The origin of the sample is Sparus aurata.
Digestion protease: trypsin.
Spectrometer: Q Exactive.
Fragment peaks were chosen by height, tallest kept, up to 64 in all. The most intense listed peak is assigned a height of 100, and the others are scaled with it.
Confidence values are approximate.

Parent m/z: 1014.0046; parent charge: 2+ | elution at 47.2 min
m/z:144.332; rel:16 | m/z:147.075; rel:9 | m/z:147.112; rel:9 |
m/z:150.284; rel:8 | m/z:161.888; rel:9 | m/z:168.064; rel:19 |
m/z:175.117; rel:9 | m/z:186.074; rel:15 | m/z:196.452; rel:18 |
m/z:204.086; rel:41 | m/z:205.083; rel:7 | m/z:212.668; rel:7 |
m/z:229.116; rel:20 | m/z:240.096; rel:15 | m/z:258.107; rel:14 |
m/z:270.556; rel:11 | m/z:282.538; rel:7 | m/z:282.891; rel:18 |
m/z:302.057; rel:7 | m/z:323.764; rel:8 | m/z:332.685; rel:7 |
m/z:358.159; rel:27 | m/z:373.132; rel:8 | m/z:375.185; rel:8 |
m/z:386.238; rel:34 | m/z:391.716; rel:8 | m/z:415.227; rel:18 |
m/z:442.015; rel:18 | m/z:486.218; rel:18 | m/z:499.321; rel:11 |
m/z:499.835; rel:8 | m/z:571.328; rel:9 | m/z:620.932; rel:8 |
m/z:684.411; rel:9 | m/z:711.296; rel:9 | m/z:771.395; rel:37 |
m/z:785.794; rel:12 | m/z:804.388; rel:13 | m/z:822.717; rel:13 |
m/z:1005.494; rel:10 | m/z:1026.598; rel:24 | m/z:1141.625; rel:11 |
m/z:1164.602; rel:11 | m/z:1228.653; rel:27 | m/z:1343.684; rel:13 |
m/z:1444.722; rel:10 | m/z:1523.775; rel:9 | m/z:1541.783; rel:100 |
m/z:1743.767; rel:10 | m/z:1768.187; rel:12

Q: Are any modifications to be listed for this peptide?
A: Modifications to report: none.

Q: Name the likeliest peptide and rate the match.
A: LDEQPTDSDGSVVLRPGNK
Confidence in the match: firm, 99%
Also possible: n/a

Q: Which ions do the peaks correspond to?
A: 147.112 = y1; 229.116 = b2; 240.096 = int(EQ-H2O); 258.107 = int(EQ); 358.159 = b3; 373.132 = int(DEQ); 415.227 = y4; 486.218 = b4; 571.328 = y5; 684.411 = y6; 771.395 = y15²⁺; 1005.494 = parent-NH3²⁺; 1026.598 = y10; 1141.625 = y11; 1228.653 = y12; 1343.684 = y13; 1444.722 = y14; 1523.775 = y15-H2O; 1541.783 = y15